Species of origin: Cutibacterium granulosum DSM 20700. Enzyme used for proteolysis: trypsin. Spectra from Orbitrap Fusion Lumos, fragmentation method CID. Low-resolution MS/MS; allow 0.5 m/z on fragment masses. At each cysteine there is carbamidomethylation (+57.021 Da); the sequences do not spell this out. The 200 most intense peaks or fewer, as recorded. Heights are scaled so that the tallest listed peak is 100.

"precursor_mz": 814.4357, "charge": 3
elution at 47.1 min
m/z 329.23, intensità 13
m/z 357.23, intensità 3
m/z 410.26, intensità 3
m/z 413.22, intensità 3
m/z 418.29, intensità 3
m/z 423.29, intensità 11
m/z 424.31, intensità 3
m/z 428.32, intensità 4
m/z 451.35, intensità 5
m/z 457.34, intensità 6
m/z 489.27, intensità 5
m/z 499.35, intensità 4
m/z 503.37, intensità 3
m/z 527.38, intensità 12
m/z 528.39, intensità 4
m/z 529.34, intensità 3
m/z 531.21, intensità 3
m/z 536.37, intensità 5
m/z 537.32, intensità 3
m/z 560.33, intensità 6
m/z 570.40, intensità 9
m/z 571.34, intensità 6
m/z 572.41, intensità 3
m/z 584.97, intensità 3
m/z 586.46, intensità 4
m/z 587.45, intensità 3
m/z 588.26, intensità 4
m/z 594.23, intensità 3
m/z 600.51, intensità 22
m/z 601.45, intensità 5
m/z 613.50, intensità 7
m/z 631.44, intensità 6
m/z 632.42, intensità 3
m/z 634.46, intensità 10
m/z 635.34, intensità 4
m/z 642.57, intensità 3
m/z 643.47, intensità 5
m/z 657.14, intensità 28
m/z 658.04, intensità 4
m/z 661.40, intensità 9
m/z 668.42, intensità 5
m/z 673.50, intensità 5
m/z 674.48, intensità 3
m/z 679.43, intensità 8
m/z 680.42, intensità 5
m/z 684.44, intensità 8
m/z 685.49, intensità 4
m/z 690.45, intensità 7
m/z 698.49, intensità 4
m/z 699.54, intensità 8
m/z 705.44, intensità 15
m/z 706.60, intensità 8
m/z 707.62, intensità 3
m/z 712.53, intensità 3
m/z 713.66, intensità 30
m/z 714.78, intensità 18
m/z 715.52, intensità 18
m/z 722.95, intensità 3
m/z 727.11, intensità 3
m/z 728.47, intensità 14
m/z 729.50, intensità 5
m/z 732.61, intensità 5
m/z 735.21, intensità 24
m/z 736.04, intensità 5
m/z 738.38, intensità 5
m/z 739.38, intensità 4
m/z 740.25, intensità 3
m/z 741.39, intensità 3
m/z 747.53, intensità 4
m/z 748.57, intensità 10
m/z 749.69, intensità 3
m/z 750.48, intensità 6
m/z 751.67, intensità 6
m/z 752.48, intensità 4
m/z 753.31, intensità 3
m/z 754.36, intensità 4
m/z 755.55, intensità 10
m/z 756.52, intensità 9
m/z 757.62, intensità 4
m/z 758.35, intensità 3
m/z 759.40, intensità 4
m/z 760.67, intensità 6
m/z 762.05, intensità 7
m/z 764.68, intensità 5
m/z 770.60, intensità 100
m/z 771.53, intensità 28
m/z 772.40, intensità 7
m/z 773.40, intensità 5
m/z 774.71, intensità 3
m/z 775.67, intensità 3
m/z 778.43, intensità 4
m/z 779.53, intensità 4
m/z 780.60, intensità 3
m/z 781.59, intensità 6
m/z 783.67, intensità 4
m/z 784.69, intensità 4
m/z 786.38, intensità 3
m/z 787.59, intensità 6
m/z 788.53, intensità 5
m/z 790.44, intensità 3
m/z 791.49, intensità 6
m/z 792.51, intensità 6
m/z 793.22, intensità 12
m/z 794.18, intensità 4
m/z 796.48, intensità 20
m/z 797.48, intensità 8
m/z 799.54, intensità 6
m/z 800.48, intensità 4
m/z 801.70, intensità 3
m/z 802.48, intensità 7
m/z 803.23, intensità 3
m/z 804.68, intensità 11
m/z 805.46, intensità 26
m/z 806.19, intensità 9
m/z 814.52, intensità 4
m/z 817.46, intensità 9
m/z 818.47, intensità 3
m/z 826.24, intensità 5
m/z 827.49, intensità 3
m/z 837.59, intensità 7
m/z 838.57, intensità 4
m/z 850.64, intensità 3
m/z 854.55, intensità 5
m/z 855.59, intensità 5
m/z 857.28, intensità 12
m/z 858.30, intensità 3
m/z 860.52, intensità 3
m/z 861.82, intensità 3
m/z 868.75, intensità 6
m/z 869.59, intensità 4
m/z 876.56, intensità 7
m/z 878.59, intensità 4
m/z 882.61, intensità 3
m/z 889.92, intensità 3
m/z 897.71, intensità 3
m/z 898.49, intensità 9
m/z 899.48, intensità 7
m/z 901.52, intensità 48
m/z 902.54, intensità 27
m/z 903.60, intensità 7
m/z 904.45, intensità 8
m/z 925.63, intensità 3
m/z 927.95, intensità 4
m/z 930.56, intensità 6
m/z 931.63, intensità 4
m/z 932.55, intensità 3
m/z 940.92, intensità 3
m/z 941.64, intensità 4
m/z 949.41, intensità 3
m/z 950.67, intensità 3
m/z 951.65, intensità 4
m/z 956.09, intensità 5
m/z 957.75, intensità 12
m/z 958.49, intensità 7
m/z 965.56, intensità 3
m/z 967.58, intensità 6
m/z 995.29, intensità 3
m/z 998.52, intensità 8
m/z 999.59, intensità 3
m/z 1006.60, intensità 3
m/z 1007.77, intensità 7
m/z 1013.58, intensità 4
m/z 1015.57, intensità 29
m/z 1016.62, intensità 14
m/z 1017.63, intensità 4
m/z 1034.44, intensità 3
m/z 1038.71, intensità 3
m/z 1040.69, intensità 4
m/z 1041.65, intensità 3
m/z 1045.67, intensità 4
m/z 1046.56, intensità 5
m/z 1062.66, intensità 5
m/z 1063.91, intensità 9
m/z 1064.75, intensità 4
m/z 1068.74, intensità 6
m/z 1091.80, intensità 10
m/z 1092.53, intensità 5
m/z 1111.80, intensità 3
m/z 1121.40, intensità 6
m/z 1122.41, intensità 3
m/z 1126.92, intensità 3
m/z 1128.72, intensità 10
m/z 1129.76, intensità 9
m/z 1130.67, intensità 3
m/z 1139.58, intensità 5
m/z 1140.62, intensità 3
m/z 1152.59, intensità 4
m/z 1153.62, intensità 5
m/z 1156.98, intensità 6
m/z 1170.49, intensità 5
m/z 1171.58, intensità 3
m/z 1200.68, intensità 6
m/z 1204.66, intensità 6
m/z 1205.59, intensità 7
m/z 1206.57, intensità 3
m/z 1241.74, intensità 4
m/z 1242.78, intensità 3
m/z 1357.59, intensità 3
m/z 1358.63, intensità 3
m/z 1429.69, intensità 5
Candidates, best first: {"KADLVYTSSPHLLN[Deamidated]PVAGM[Oxidation]IAAR": "40%"}
Precursor neutral mass: 2440.285 Da
Fragment annotation: 428.32 b4, 527.38 b5, 528.39 b5 isotope, 600.51 b11^2+, 634.46 y6, 635.34 y6 isotope, 657.14 b12^2+, 705.44 y7, 706.60 y7 isotope, 713.66 b13^2+, 770.60 b14^2+, 791.49 b7, 878.59 b8, 901.52 y9, 902.54 y9 isotope, 965.56 b9, 1016.62 y10, 1017.63 y10 isotope, 1062.66 b10